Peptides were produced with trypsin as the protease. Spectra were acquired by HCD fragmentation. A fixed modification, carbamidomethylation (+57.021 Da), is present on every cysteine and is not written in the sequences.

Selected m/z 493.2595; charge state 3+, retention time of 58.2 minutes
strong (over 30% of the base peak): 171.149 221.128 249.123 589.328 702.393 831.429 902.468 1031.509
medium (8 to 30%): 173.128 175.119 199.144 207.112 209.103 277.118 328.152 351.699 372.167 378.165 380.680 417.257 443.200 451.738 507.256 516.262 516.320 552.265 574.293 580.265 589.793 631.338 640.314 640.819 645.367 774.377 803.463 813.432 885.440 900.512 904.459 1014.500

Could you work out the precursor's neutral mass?
1476.757 Da, from (m/z − 1.00728) × 3.

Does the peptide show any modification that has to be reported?
No modifications to list.

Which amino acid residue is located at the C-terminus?
Residue: lysine (K).

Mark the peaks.
y3 +NRK = 417.26 | y4 +V = 516.32 | y5 +E = 645.37 | y6 +G = 702.39 | y6^2+ = 351.70 | y7 +E = 831.43 | y8 +A = 902.47 | y8^2+ = 451.74 | y9 +E = 1031.51 | y9^2+ = 516.26 | y10^2+ +F = 589.79 | y11^2+ +T = 640.31 | b2 +VV = 199.14 | y8-NH3 = 885.44 | y9-H2O^2+ = 507.26 | a2 = 171.15 | int TF-CO = 221.13 | int TF = 249.12 | int FE = 277.12 | int TFE = 378.17 | y11^2+ M+1 = 640.82

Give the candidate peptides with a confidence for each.
VVTFEAEGEVNRK
ID confidence: very strong, 99%

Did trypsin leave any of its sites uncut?
1 left uncut: after R12.